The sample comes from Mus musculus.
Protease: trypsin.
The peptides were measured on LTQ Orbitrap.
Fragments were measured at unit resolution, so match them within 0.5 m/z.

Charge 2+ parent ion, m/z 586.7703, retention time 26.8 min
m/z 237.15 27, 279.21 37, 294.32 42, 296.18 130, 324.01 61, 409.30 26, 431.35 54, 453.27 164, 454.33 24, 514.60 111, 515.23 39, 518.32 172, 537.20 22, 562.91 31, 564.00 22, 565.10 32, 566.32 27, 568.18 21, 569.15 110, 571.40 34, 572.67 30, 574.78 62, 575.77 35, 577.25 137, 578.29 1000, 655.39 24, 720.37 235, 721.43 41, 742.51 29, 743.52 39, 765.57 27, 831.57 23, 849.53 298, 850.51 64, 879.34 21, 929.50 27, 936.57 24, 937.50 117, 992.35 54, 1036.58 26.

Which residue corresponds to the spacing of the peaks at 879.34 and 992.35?
It works out to 113.01, which fits leucine or isoleucine (L/I) (residue mass 113.08).

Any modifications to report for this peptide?
Yes, the peptide carries carbamidomethylation on C1 and a heavy SILAC label on R9.

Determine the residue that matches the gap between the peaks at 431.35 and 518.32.
Spacing 86.97 -> serine (S), residue mass 87.03.

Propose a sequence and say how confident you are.
C[Carbamidomethyl]YEMASHLR[Label:13C(6)]
Reliability: 99%

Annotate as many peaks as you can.
y2+ 294.32
a2+ 296.18
b2+ 324.01
y3+ 431.35
b3+ 453.27
b3+ isotope 454.33
y4+ 518.32
y5-H2O+ 571.40
b5+ 655.39
y6+ 720.37
y6+ isotope 721.43
y7-H2O+ 831.57
y7+ 849.53
y7+ isotope 850.51
b7+ 879.34
b8+ 992.35

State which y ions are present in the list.
y2, y3, y4, y6 and y7.

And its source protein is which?
Profilin-1 (Pfn1, P62962), residues 128 to 136.

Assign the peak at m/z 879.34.
That peak, m/z 879.34, is b7+: the first 7 residues (CYEMASH), charge 1+.

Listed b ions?
b2, b3, b5, b7 and b8.